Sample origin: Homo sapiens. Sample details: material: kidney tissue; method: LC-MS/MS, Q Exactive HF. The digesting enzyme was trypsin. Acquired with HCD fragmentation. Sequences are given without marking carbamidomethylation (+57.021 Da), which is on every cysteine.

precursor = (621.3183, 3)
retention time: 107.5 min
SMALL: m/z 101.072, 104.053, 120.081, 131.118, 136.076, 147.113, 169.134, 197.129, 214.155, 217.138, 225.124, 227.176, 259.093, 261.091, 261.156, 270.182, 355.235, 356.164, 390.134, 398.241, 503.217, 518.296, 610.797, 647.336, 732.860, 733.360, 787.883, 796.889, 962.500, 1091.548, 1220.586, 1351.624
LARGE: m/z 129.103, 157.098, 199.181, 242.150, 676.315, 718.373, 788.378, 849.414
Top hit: (carb)-LIQLMEEIMAEKENK 0.99
Modifications: carbamylation on the N-terminus; Calculated mass: 1860.9325 Da; Precursor error: +0.3 ppm; Intensity explained: 82%; Bond coverage: 13 of 14; Protein: Probable ATP-dependent RNA helicase DDX17 (DDX17, Q92841); Location: 406-420; Taxon: Homo sapiens; Observed mass: 1860.933 Da
Fragment annotation:
ion	m/z
a1	129.10
b1	157.10
int(IQ)	242.15
y7	849.41
y13-NH3(2+)	788.38
y6	718.37
y11(2+)	676.32
int(ME)	261.09
y10	1220.59
y13-H2O(2+)	787.88
y8	962.50
int(IQ-CO)	214.16
imm. M	104.05
b2	270.18
y4	518.30
y12(2+) 13C	733.36
int(IQL)	355.24
y2	261.16
int(MEE)	390.13
y12(2+)	732.86
y11	1351.62
y9	1091.55
int(EE)	259.09
y13(2+)	796.89
y5	647.34
imm. Q	101.07
y10(2+)	610.80
int(LMEE)	503.22
y1	147.11
b3	398.24